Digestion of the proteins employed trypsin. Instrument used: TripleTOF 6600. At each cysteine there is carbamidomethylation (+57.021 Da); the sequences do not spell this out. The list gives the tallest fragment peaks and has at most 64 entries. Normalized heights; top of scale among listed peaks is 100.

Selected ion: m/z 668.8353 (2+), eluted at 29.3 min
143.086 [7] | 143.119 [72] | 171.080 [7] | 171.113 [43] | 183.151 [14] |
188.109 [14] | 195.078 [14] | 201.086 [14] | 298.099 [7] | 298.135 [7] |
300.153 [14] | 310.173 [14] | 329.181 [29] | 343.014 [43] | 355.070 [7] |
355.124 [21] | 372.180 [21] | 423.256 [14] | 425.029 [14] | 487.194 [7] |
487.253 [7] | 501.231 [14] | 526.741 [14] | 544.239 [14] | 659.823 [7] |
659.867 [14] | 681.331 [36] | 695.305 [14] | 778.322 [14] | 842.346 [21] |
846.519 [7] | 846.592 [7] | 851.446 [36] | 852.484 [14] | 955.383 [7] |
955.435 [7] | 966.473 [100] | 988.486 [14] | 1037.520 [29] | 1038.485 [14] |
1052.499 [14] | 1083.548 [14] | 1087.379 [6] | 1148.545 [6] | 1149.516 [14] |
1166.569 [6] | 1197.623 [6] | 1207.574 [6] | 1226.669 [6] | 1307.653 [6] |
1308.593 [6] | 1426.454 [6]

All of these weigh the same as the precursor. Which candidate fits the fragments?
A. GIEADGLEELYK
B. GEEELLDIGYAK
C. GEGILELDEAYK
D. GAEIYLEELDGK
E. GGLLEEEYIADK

Best fit: A

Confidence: 0.99
Fragment annotation:
966.473 → y8
143.119 → a2
171.113 → b2
681.331 → y5
851.446 → y7
1037.520 → y9
201.086 → int EA
300.153 → b3
310.173 → y2
423.256 → y3
1149.516 → y10-NH3
659.823 → prec-H2O 2+
1148.545 → y10-H2O
1166.569 → y10